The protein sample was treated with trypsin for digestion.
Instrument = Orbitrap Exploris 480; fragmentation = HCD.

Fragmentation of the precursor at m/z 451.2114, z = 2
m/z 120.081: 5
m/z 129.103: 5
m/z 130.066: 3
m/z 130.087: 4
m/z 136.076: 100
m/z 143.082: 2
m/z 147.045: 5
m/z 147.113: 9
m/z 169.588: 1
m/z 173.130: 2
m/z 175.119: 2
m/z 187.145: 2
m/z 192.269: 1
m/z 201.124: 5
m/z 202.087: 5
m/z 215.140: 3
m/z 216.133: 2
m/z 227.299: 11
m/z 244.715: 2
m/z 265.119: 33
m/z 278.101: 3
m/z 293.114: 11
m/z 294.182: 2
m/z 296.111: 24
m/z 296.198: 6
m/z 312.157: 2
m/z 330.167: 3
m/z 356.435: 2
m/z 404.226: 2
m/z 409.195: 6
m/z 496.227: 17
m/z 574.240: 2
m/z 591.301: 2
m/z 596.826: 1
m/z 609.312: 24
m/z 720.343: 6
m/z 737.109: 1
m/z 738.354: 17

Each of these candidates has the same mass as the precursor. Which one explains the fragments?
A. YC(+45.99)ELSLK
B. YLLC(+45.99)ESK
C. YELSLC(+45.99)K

Choose C, YELSLC(+45.99)K. Count of matched b and y ions: 2 for A, 2 for B and 7 for C.

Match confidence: 0.99
Annotated peaks:
m/z 147.113: y1
m/z 296.111: y2
m/z 409.195: y3
m/z 496.227: y4
m/z 609.312: y5
m/z 738.354: y6
m/z 293.114: b2
m/z 129.103: y1-H2O
m/z 130.087: y1-NH3
m/z 278.101: y2-H2O
m/z 591.301: y5-H2O
m/z 720.343: y6-H2O
m/z 265.119: a2
m/z 173.130: int LS-CO
m/z 201.124: int LS
m/z 312.157: int ELS-H2O
m/z 330.167: int ELS
m/z 136.076: imm(Y)